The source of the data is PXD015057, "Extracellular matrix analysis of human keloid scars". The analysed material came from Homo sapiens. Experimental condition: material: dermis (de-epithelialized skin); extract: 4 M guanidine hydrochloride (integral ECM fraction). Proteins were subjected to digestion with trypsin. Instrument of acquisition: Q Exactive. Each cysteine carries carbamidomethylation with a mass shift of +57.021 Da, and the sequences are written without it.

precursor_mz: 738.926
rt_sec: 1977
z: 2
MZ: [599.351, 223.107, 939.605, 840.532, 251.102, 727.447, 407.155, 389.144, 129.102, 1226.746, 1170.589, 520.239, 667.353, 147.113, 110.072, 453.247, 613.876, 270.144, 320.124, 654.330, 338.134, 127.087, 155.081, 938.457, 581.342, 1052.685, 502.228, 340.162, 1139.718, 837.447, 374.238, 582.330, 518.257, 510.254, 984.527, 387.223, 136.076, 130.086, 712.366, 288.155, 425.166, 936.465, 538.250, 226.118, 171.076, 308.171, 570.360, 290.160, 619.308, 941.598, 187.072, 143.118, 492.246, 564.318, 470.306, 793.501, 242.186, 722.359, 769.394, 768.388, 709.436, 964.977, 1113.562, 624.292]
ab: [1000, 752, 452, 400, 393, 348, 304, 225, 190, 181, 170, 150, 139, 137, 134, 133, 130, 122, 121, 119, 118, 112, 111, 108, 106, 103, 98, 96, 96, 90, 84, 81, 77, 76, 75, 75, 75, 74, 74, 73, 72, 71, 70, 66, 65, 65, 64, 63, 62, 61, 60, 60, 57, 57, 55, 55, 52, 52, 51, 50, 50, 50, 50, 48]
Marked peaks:
ion	m/z
y1 +K	147.113
y3 +NI	374.238
y5 +PQ	599.351
y6 +K	727.447
y7 +L	840.532
y8 +V	939.605
y8^2+	470.306
y9 +I	1052.685
y10 +S	1139.718
y10^2+	570.360
y11 +S	1226.746
y11^2+	613.876
b2 +SY	251.102
b3 +S	338.134
b4 +S	425.166
b5 +I	538.250
y1-18	129.102
y1-17	130.086
y2-18	242.186
y5-17	582.330
b3-18	320.124
b4-18	407.155
b5-18	520.239
b6-18	619.308
a2	223.107
a5	510.254
internal PQ	226.118
internal SSI-18	270.144
internal SSI	288.155
internal PQN	340.162
internal SSIV	387.223
internal PQNI	453.247
immonium Y	136.076
Suggested sequence: SYSSIVLKPQNIK 99%
Modifications: none
Elemental formula: C67H113N17O20
Matched intensity: 70%
Protein: Extracellular matrix protein 2 (ECM2, O94769)
Residues the ladder does not order: S1-Y2, P9-Q10, N11-I12